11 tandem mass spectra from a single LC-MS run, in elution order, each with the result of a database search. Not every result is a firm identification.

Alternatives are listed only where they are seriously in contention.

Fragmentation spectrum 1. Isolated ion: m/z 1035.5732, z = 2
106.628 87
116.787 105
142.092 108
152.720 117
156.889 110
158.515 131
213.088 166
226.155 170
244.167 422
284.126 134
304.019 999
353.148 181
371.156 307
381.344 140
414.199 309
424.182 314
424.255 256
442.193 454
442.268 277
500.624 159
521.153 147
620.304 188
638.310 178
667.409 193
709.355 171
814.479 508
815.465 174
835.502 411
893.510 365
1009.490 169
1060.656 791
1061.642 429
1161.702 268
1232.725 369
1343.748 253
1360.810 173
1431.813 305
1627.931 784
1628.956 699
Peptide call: APDSAPVAQATPKPAPKPTPK with an M+1 precursor (99%)
Share of listed intensity explained: 70% | Neutral mass: 2069.132 Da (M+1 peak)
Annotation:
y2: 244.167
y4: 442.268
y6: 667.409
y8: 835.502
y10: 1060.656
y11: 1161.702
y12: 1232.725
y13: 1360.810
y14: 1431.813
y16: 1627.931
y16²⁺: 814.479
y18²⁺: 893.510
b3: 284.126
b4: 371.156
b5: 442.193
b7: 638.310
b8: 709.355
b11: 1009.490
y2-H2O: 226.155
y4-H2O: 424.255
y13-NH3: 1343.748
b4-H2O: 353.148
b5-H2O: 424.182
b7-H2O: 620.304
a5: 414.199
internal PD: 213.088

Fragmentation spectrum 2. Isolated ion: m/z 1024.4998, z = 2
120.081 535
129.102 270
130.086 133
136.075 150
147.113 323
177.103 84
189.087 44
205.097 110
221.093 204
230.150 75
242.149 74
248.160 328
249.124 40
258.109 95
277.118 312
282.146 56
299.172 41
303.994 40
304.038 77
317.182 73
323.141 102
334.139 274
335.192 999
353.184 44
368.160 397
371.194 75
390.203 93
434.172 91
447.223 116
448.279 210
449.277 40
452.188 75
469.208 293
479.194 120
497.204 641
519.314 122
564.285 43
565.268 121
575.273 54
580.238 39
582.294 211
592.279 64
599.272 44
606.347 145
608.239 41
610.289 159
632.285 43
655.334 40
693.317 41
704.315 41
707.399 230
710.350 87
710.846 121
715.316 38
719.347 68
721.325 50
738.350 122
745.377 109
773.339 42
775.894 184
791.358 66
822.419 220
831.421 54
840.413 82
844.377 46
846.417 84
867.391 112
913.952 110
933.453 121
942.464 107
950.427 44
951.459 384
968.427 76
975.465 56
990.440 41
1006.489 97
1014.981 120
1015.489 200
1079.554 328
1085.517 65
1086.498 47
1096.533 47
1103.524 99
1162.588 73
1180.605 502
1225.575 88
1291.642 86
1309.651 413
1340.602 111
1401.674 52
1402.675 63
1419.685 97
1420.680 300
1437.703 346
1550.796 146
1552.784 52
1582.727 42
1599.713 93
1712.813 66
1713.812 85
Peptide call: YGFEIQETKEDTSAISTK with an M+1 precursor (99%)
Share of listed intensity explained: 86% | Neutral mass: 2046.985 Da (M+1 peak)
Annotation:
y1: 147.113
y2: 248.160
y3: 335.192
y4: 448.279
y5: 519.314
y6: 606.347
y7: 707.399
y8: 822.419
y9: 951.459
y10: 1079.554
y11: 1180.605
y12: 1309.651
y12²⁺: 655.334
y13: 1437.703
y13²⁺: 719.347
y14: 1550.796
y14²⁺: 775.894
y15²⁺: 840.413
y16²⁺: 913.952
y17²⁺: 942.464
b2: 221.093
b3: 368.160
b4: 497.204
b5: 610.289
b6: 738.350
b7: 867.391
b8: 968.427
b9: 1096.533
b10: 1225.575
b11: 1340.602
b12²⁺: 721.325
b14: 1599.713
b15: 1712.813
y1-H2O: 129.102
y1-NH3: 130.086
y2-H2O: 230.150
y3-H2O: 317.182
y9-H2O: 933.453
y11-H2O: 1162.588
y11-NH3²⁺: 582.294
y12-H2O: 1291.642
y13-H2O: 1419.685
y13-NH3: 1420.680
y13-H2O²⁺: 710.350
y13-NH3²⁺: 710.846
y15-H2O²⁺: 831.421
b4-H2O: 479.194
b5-H2O: 592.279
b8-H2O: 950.427
b14-H2O²⁺: 791.358
a4: 469.208
p-H2O²⁺: 1014.981
p-NH3²⁺: 1015.489
internal GF-CO: 177.103
internal TS: 189.087
internal GF: 205.097
internal IQ: 242.149
internal FE-CO: 249.124
internal QE: 258.109
internal FE: 277.118
internal GFE: 334.139
internal EIQ-H2O: 353.184
internal EIQ: 371.194
internal FEI: 390.203
internal GFEI: 447.223
immonium F: 120.081
immonium Y: 136.075
b15+i: 1713.812

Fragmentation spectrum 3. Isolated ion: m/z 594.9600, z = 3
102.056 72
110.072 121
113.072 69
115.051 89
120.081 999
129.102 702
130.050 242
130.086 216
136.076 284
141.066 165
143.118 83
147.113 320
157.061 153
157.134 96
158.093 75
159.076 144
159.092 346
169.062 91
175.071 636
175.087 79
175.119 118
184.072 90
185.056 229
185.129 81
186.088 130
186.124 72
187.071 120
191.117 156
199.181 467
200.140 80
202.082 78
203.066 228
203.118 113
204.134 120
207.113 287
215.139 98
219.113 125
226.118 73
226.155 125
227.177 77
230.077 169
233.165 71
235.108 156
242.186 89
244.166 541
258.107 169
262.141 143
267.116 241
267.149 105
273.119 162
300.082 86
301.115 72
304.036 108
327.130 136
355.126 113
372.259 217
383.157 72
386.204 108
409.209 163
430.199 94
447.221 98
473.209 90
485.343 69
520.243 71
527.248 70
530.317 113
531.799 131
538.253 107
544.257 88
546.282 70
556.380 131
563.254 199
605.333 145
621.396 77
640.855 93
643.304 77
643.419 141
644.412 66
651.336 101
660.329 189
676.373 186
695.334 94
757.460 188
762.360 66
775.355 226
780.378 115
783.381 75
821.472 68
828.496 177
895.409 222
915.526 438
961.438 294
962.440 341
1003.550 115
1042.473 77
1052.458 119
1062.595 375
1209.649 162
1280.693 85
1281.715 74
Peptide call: none found
Neutral mass: 1781.858 Da

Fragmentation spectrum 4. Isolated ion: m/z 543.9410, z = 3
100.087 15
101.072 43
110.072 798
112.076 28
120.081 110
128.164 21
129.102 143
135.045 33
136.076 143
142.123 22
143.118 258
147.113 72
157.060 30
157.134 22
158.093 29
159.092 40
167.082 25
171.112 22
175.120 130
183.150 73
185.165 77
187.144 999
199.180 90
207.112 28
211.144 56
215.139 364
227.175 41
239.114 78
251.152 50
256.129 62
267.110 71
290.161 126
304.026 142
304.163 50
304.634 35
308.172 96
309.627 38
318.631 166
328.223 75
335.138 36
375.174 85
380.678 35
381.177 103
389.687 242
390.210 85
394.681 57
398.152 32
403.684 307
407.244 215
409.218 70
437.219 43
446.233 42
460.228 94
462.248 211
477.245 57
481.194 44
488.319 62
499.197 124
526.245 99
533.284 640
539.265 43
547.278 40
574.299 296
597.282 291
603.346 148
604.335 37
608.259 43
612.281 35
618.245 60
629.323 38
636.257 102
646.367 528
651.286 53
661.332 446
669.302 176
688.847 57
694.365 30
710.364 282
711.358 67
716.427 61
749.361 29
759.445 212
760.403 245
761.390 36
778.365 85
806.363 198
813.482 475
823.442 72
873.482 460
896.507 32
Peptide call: GIHTMEHLIAGFM(ox)R with an M+1 precursor (99%)
Share of listed intensity explained: 45% | Neutral mass: 1628.801 Da (M+1 peak)
Annotation:
y1: 175.120
y4: 526.245
y5: 597.282
y6: 710.364
y7: 823.442
y11²⁺: 661.332
b2: 171.112
b3: 308.172
b4: 409.218
b6: 669.302
b7: 806.363
b7²⁺: 403.684
b8²⁺: 460.228
y1-NH3: 158.093
y4-CH4SO: 462.248
y5-CH4SO: 533.284
y6-CH4SO: 646.367
y8-CH4SO: 896.507
y11-CH4SO²⁺: 629.323
b3-H2O: 290.161
b6-H2O: 651.286
b7-H2O²⁺: 394.681
a2: 143.118
a7: 778.365
internal MEH: 398.152
internal HTME: 499.197
immonium H: 110.072
immonium F: 120.081

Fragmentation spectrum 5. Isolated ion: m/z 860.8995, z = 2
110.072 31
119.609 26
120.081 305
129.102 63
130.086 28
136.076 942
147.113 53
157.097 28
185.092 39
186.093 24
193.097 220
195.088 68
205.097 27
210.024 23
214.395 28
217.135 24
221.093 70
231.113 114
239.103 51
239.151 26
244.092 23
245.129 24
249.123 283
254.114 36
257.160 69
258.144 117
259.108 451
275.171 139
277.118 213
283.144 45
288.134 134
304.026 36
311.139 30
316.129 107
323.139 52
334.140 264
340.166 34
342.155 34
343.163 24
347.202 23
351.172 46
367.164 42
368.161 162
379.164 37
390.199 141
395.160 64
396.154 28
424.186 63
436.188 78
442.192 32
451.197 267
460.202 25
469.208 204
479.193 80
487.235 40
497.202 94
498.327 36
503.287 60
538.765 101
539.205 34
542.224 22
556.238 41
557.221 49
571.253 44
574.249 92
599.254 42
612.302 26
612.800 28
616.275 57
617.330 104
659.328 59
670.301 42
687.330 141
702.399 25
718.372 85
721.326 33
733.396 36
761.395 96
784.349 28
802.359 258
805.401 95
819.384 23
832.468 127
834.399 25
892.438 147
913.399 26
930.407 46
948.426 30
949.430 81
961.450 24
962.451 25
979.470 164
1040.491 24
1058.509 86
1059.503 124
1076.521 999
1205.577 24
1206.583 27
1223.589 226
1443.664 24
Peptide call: EFGYFPSSSTNIDQK with an M+1 precursor (99%)
Share of listed intensity explained: 70% | Neutral mass: 1719.784 Da (M+1 peak)
Annotation:
y1: 147.113
y2: 275.171
y3: 390.199
y4: 503.287
y5: 617.330
y6: 718.372
y7: 805.401
y8: 892.438
y9: 979.470
y10: 1076.521
y10²⁺: 538.765
y11: 1223.589
y11²⁺: 612.302
y13: 1443.664
b2: 277.118
b3: 334.140
b4: 497.202
y1-H2O: 129.102
y1-NH3: 130.086
y2-H2O: 257.160
y2-NH3: 258.144
y9-H2O: 961.450
y9-NH3: 962.451
y10-H2O: 1058.509
y10-NH3: 1059.503
y11-H2O: 1205.577
b2-H2O: 259.108
b3-H2O: 316.129
b4-H2O: 479.193
a2: 249.123
a4: 469.208
internal PS-CO: 157.097
internal PS: 185.092
internal GY-CO: 193.097
internal FG: 205.097
internal FP-CO: 217.135
internal GY: 221.093
internal DQ: 244.092
internal FP: 245.129
internal YF-CO: 283.144
internal YF: 311.139
internal NID: 343.163
internal FGY: 368.161
internal PSSST: 460.202
internal PSSSTN: 574.249
immonium F: 120.081
immonium Y: 136.076
y11²⁺+i: 612.800
y11-H2O+i: 1206.583

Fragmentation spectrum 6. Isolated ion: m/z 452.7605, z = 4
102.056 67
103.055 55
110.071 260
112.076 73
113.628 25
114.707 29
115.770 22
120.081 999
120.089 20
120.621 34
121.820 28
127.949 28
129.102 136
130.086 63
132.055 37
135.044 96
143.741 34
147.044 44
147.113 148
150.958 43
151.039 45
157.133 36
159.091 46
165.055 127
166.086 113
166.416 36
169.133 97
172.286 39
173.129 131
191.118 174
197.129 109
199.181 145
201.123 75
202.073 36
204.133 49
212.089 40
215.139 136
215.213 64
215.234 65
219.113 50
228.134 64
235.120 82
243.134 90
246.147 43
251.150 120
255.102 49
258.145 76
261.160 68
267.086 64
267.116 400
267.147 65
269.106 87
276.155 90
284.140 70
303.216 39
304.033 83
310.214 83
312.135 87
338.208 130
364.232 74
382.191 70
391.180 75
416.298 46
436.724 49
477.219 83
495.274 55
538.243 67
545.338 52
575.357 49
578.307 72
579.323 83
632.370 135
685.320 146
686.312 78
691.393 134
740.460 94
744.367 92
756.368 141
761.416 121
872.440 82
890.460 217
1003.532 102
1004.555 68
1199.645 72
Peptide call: IILHMPVIEESELRK with an M+1 precursor (99%)
Share of listed intensity explained: 27% | Neutral mass: 1807.013 Da (M+1 peak)
Annotation:
y1: 147.113
y2: 303.216
y3: 416.298
y4: 545.338
y5: 632.370
y6: 761.416
y7: 890.460
y8: 1003.532
y10: 1199.645
y1-H2O: 129.102
y1-NH3: 130.086
y7-H2O: 872.440
y7-H2O²⁺: 436.724
b10-H2O²⁺: 579.323
a2: 199.181
internal PVI: 310.214
internal ILH: 364.232
internal LHM: 382.191
internal ILHM: 495.274
immonium E: 102.056
immonium H: 110.071

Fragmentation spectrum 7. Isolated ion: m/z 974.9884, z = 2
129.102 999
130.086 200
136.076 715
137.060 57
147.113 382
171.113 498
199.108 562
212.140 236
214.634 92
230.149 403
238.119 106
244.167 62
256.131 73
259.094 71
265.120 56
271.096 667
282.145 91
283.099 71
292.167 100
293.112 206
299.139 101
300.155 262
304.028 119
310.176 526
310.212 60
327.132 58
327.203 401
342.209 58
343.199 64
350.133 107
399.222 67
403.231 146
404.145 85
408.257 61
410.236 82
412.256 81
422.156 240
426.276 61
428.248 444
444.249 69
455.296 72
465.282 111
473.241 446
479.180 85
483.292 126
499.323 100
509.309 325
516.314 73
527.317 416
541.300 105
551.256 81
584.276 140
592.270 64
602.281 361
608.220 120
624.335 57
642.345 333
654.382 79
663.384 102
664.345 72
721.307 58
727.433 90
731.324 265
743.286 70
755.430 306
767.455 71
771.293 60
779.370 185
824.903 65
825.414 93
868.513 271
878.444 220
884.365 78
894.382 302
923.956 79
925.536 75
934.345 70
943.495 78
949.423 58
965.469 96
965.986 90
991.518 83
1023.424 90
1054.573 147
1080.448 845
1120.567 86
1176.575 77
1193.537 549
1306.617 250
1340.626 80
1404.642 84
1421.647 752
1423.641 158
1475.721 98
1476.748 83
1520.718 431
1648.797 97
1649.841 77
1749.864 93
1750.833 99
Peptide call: TPTKVDIIGEYEEYYK with an M+1 precursor (99%)
Share of listed intensity explained: 76% | Neutral mass: 1947.962 Da (M+1 peak)
Annotation:
y1: 147.113
y2: 310.176
y3: 473.241
y4: 602.281
y5: 731.324
y6: 894.382
y7: 1023.424
y8: 1080.448
y9: 1193.537
y10: 1306.617
y11: 1421.647
y12: 1520.718
y13: 1648.797
y13²⁺: 824.903
y14: 1749.864
y15²⁺: 923.956
b2: 199.108
b3: 300.155
b4: 428.248
b5: 527.317
b6: 642.345
b7: 755.430
b8: 868.513
b9: 925.536
b10: 1054.573
b13: 1475.721
y1-H2O: 129.102
y1-NH3: 130.086
y2-H2O: 292.167
y4-H2O: 584.276
b3-H2O: 282.145
b4-H2O: 410.236
b5-H2O: 509.309
b6-H2O: 624.335
a2: 171.113
a5: 499.323
a7: 727.433
p-H2O²⁺: 965.469
internal TK-H2O: 212.140
internal TK: 230.149
internal EE: 259.094
internal EY-CO: 265.120
internal EY: 293.112
internal YY-CO: 299.139
internal YY: 327.132
internal PTK: 327.203
internal KVD: 343.199
internal GEY: 350.133
internal DIIG: 399.222
internal EYE-H2O: 404.145
internal EYE: 422.156
internal GEYE: 479.180
internal PTKVD: 541.300
internal PTKVDI: 654.382
immonium Y: 136.076

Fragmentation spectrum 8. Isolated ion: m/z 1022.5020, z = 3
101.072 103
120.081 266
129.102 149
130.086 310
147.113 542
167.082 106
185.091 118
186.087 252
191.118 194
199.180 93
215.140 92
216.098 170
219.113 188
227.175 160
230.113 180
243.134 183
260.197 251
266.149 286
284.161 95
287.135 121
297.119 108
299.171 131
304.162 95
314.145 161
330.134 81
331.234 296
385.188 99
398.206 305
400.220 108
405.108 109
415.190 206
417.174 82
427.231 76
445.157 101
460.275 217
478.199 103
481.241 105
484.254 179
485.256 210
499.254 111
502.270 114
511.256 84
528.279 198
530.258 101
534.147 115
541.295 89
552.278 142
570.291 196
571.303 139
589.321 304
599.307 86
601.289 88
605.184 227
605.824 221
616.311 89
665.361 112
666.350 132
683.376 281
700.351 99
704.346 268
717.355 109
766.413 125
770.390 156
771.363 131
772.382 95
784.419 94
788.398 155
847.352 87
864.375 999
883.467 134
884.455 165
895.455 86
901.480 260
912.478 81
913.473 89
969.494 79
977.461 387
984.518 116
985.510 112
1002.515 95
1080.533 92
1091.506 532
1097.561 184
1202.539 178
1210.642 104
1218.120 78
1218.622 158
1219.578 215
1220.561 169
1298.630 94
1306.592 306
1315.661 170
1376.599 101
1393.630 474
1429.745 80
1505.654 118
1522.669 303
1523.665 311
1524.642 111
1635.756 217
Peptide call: FAPSVNTALTQGQILESSQNIC(cam)DEEAIK with an M+2 precursor (85%) / FAPSVNTALTQGQ(deam)ILESSQNIC(cam)DEEAIK with an M+1 precursor (5%)
Share of listed intensity explained: 76% | Neutral mass: 3064.484 Da (M+2 peak)
Annotation for the first candidate:
y1: 147.113
y2: 260.197
y3: 331.234
y4: 460.275
y5: 589.321
y6: 704.346
y7: 864.375
y8: 977.461
y9: 1091.506
y10: 1219.578
y11: 1306.592
y12: 1393.630
y13: 1522.669
y14: 1635.756
b2: 219.113
b5: 502.270
b6: 616.311
b7: 717.355
b8: 788.398
b9: 901.480
b10: 1002.515
b13: 1315.661
y1-H2O: 129.102
y1-NH3: 130.086
y5-H2O: 571.303
y7-NH3: 847.352
y10-NH3: 1202.539
y10-H2O²⁺: 601.289
y12-NH3: 1376.599
y13-NH3: 1505.654
b4-H2O: 385.188
b5-H2O: 484.254
b8-H2O: 770.390
b8-NH3: 771.363
b9-H2O: 883.467
b9-NH3: 884.455
b10-H2O: 984.518
b10-NH3: 985.510
b13-NH3: 1298.630
a2: 191.118
internal PS-H2O: 167.082
internal PS: 185.091
internal QG: 186.087
internal IL-CO: 199.180
internal LT: 215.140
internal NT: 216.098
internal IL: 227.175
internal TQ: 230.113
internal LE: 243.134
internal PSV-H2O: 266.149
internal PSV: 284.161
internal NTA: 287.135
internal GQI: 299.171
internal QGQ: 314.145
internal PSVN: 398.206
internal NTAL: 400.220
internal C(cam)DE: 405.108
internal TQGQ: 415.190
internal SSQN: 417.174
internal QGQI: 427.231
internal DEEA: 445.157
internal PSVNT: 499.254
internal C(cam)DEE: 534.147
internal PSVNTA: 570.291
immonium Q: 101.072
immonium F: 120.081
y13+i: 1523.665

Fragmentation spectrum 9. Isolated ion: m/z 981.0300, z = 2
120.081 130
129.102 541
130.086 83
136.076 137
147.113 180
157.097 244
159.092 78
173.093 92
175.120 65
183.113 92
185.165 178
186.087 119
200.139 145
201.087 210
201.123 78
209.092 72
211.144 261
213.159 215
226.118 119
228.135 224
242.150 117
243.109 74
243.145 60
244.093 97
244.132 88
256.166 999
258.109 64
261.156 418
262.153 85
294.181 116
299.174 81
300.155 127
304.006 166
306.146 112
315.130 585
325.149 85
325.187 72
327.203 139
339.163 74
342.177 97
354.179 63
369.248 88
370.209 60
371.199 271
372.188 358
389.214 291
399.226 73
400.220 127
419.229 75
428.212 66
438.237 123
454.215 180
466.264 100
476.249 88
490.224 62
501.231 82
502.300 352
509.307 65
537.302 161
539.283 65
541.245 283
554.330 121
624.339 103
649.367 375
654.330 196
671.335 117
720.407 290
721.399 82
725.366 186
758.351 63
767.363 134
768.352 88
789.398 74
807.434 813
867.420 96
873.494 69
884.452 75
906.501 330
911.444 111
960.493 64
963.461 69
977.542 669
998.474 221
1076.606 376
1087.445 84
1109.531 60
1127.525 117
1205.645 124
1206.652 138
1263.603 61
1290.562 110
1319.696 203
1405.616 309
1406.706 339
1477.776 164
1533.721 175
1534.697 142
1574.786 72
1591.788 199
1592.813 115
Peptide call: GVVLNASNEVAVSAFLQNK with an M+1 precursor (99%)
Share of listed intensity explained: 61% | Neutral mass: 1960.045 Da (M+1 peak)
Annotation:
y1: 147.113
y2: 261.156
y3: 389.214
y4: 502.300
y5: 649.367
y6: 720.407
y7: 807.434
y8: 906.501
y9: 977.542
y10: 1076.606
y11: 1205.645
y12: 1319.696
y13: 1406.706
y14: 1477.776
y15: 1591.788
b2: 157.097
b3: 256.166
b4: 369.248
b6: 554.330
b9: 884.452
y1-NH3: 130.086
y2-H2O: 243.145
y2-NH3: 244.132
y3-NH3: 372.188
y15-NH3: 1574.786
b5-NH3: 466.264
b6-NH3: 537.302
b7-NH3: 624.339
b9-NH3: 867.420
a2: 129.102
internal VL-CO: 185.165
internal NA: 186.087
internal LN-CO: 200.139
internal VL: 213.159
internal LN: 228.135
internal LQ: 242.150
internal QN: 243.109
internal NE: 244.093
internal LNA: 299.174
internal EVA: 300.155
internal SAF: 306.146
internal VLN: 327.203
internal EVAV: 399.226
internal SAFL: 419.229
immonium F: 120.081
y11+i: 1206.652

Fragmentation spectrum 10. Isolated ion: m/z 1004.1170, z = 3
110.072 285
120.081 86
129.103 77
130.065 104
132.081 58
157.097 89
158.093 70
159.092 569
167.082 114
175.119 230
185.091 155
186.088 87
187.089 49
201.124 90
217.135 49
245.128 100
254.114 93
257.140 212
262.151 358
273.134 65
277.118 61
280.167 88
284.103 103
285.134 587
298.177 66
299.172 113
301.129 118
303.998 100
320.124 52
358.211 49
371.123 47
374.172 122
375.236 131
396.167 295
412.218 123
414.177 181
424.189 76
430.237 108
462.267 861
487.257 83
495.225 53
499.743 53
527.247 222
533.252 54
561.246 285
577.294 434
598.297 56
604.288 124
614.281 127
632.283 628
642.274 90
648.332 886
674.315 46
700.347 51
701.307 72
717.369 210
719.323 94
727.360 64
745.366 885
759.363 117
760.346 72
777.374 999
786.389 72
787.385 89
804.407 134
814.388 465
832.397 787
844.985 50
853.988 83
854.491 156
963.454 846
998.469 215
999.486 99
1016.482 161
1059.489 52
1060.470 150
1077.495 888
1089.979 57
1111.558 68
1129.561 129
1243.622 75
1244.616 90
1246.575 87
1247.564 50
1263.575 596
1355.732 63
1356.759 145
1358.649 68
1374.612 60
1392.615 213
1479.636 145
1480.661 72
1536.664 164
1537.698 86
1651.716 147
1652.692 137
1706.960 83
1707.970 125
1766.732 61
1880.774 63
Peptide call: HFEFALSPSLNDN(deam)GSEWNWEADSLSR with an M+1 precursor (90%)
Share of listed intensity explained: 82% | Neutral mass: 3009.329 Da (M+1 peak)
Annotation:
y1: 175.119
y2: 262.151
y3: 375.236
y4: 462.267
y5: 577.294
y6: 648.332
y7: 777.374
y8: 963.454
y9: 1077.495
y10: 1263.575
y11: 1392.615
y12: 1479.636
y13: 1536.664
y15: 1766.732
y16: 1880.774
b2: 285.134
b3: 414.177
b4: 561.246
b5: 632.283
b6: 745.366
b7: 832.397
b9: 1016.482
b10: 1129.561
b11: 1243.622
b12: 1358.649
y1-NH3: 158.093
y2-NH3: 245.128
y3-NH3: 358.211
y7-H2O: 759.363
y7-NH3: 760.346
y9-H2O: 1059.489
y9-NH3: 1060.470
b3-H2O: 396.167
b6-H2O: 727.360
b7-H2O: 814.388
b9-H2O: 998.469
b9-H2O²⁺: 499.743
b10-H2O: 1111.558
a2: 257.140
a4: 533.252
a5: 604.288
a6: 717.369
a7: 804.407
internal SP-CO: 157.097
internal SP-H2O: 167.082
internal SP: 185.091
internal LS: 201.124
internal WN-CO: 273.134
internal FE: 277.118
internal LSP-H2O: 280.167
internal LSP: 298.177
internal WN: 301.129
internal PSLN: 412.218
internal FEF: 424.189
internal FEFA: 495.225
internal PSLND: 527.247
internal PSLNDN(deam): 642.274
immonium H: 110.072
immonium F: 120.081
immonium W: 159.092
b11+i: 1244.616

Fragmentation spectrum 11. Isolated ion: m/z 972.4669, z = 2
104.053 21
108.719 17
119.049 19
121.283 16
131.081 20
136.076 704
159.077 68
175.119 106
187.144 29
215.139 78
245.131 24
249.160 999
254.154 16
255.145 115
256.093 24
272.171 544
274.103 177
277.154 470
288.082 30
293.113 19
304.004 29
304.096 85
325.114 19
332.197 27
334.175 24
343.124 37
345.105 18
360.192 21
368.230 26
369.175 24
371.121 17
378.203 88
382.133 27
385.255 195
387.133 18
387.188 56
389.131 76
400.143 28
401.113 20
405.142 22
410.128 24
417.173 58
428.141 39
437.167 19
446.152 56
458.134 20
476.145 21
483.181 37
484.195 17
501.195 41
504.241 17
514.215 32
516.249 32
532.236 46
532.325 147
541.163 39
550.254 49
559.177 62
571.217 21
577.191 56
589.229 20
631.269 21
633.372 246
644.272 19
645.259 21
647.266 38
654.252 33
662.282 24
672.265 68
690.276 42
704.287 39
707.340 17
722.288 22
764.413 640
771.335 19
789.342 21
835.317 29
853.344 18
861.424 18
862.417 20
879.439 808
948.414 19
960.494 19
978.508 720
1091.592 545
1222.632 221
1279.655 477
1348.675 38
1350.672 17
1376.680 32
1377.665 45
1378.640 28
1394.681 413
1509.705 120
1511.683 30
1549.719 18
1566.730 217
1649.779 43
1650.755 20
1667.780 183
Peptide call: YLTGDN(deam)GMLVDMTFLPR (99%)
Error: +1.2 ppm | Share of listed intensity explained: 86% | Neutral mass: 1942.919 Da
Annotation:
y1: 175.119
y2: 272.171
y3: 385.255
y4: 532.325
y5: 633.372
y6: 764.413
y7: 879.439
y8: 978.508
y9: 1091.592
y10: 1222.632
y11: 1279.655
y12: 1394.681
y13: 1509.705
y14: 1566.730
y15: 1667.780
b2: 277.154
b3: 378.203
b5: 550.254
b8: 853.344
y2-NH3: 255.145
y3-NH3: 368.230
y7-H2O: 861.424
y7-NH3: 862.417
y8-H2O: 960.494
y12-H2O: 1376.680
y12-NH3: 1377.665
y15-H2O: 1649.779
y15-NH3: 1650.755
b3-H2O: 360.192
b5-H2O: 532.236
b6-H2O: 647.266
b7-H2O: 704.287
b9-H2O: 948.414
a2: 249.160
internal TG-CO: 131.081
internal TG: 159.077
internal LT-CO: 187.144
internal LT: 215.139
internal ML: 245.131
internal TGD-H2O: 256.093
internal TGD: 274.103
internal GDN(deam): 288.082
internal N(deam)GM: 304.096
internal GDN(deam)G: 345.105
internal LTGD: 387.188
internal TGDN(deam): 389.131
immonium M: 104.053
immonium Y: 136.076

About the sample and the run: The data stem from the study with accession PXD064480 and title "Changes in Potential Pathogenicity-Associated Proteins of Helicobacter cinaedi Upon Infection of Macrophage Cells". Species sampled: Helicobacter cinaedi CCUG 18818 = ATCC BAA-847. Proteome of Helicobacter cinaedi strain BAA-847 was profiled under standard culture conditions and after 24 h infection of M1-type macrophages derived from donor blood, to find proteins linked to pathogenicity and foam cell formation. Recorded for this sample: strain: ATCC BAA-847. Digested with trypsin. Instrument for these spectra: Q Exactive HF.